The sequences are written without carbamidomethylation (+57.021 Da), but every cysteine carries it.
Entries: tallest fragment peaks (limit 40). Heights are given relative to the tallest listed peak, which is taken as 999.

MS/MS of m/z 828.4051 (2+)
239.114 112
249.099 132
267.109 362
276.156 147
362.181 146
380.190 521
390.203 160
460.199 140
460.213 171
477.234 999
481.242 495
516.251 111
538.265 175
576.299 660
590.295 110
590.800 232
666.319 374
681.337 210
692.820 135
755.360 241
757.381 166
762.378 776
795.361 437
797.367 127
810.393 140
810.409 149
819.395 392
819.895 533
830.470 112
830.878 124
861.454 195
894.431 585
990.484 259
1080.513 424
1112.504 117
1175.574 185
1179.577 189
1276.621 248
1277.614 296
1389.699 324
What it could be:
  HEITGQEVWVSNEK 99%
Monoisotopic mass: 1654.7951 Da; Error: +0.3 ppm; Share of listed intensity explained: 84%; Bonds covered: 12 of 13; Observed mass: 1654.796 Da; Order not fixed by the main ion series: H1-E2
Assignments: 239.114 is a2; 249.099 is b2-H2O; 267.109 is b2; 276.156 is y2; 362.181 is b3-H2O; 380.190 is b3; 390.203 is y3; 460.199 is y4-NH3; 477.234 is y4; 481.242 is b4; 538.265 is b5; 576.299 is y5; 590.295 is b10++; 666.319 is b6; 755.360 is b13++; 762.378 is y6; 795.361 is b7; 819.395 is precursor-H2O++; 819.895 is precursor-NH3++; 861.454 is y7; 894.431 is b8; 990.484 is y8; 1080.513 is b9; 1175.574 is y10; 1179.577 is b10; 1276.621 is y11; 1277.614 is y11 isotope; 1389.699 is y12

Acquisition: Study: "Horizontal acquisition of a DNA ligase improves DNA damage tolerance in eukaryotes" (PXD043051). The sample was taken from Adineta vaga. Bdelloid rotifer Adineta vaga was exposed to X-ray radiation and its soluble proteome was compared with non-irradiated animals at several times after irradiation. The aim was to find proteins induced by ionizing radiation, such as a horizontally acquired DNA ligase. Sample details: material: whole animal soluble protein extract. Enzyme used for proteolysis: trypsin. Measurements were performed with timsTOF Pro as the instrument.